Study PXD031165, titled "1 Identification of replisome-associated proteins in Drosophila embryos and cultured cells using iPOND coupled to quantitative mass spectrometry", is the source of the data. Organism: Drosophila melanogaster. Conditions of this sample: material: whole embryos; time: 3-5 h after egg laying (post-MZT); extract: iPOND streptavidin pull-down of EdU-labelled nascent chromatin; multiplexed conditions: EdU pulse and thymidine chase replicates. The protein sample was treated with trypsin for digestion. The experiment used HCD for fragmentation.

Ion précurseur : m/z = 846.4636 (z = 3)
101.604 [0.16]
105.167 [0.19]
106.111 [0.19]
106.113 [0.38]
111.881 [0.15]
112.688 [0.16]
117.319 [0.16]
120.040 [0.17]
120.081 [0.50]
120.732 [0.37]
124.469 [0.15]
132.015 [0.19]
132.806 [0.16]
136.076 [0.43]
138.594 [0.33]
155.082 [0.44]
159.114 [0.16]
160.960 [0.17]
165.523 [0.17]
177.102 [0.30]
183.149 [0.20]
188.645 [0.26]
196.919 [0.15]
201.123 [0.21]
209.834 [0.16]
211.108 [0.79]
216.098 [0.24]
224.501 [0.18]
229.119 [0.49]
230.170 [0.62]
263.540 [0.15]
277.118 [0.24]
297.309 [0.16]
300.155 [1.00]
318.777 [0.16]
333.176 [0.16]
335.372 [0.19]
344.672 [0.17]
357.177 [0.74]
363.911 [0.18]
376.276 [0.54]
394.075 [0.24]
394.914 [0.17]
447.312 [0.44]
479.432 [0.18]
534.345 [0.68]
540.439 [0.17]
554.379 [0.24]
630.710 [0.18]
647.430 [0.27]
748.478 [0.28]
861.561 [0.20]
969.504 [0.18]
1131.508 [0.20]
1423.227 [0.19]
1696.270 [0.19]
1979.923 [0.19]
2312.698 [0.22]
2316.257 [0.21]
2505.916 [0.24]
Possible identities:
  (+42.01)-SVAGFEDIVAGPLSQYLTLSAK(+229.16) [probable, 90%]
Modified residues: acetylation on the N-terminus and a TMT 6/10/11-plex tag on K22; Elemental formula: C113[13C]4H186N25[15N]O36; Theoretical neutral mass: 2536.3628 Da; Mass error: +2.4 ppm; Explained intensity: 49%; Bonds covered: 9 of 21; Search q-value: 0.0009; Taxon: Drosophila melanogaster; Observed mass: 2536.369 Da
Fragment assignments:
  376.276 y1 +K(+229.16)
  447.312 y2 +A
  534.345 y3 +S
  647.430 y4 +L
  748.478 y5 +T
  861.561 y6 +L
  229.119 b2 +(+42.01)-SV
  300.155 b3 +A
  357.177 b4 +G
  211.108 b2-18
  201.123 a2
  155.082 int GP
  216.098 int SQ
  277.118 int FE
  120.081 Imm-F
  136.076 Imm-Y
  230.170 tag ion